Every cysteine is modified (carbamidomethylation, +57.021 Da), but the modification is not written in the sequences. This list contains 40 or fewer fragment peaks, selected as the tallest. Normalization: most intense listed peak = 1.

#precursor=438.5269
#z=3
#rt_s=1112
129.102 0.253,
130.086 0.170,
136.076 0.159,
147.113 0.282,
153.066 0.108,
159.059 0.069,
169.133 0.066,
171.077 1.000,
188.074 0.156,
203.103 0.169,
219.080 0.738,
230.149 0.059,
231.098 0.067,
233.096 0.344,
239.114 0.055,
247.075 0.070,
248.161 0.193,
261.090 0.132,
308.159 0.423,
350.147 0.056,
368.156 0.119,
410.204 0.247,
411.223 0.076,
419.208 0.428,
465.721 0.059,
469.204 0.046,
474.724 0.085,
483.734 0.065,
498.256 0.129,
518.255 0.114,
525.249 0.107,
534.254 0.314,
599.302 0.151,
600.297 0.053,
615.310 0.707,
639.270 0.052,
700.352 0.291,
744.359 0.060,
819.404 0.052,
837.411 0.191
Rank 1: DMTEHTTSYTK
Match probability: 0.99
Molecular formula: C54H84N14O22S
Calculated mass: 1312.5605 Da
Mass error: -1.3 ppm
Share of listed intensity explained: 62%
Bonds covered: 9 of 10
Observed mass: 1312.559 Da
Order not fixed by the main ion series: D1-M2
Peak assignments: 147.113: y1 | 248.161: y2 | 411.223: y3 | 498.256: y4 | 599.302: y5 | 700.352: y6 | 837.411: y7 | 419.208: y7^2 | 483.734: y8^2 | 534.254: y9^2 | 247.075: b2 | 129.102: y1-H2O | 130.086: y1-NH3 | 230.149: y2-H2O | 819.404: y7-H2O | 410.204: y7-H2O^2 | 474.724: y8-H2O^2 | 525.249: y9-H2O^2 | 219.080: a2 | 203.103: internal-TT | 231.098: internal-TE | 233.096: internal-MT | 239.114: internal-HT | 350.147: internal-TEH-H2O | 368.156: internal-TEH | 469.204: internal-TEHT | 136.076: imm Y

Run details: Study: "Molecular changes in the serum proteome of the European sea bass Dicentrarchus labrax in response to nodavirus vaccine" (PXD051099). The sample was sourced from Dicentrarchus labrax. Sample conditions: material: blood serum. Digestion of the proteins employed trypsin. Data acquired on Orbitrap Exploris 480.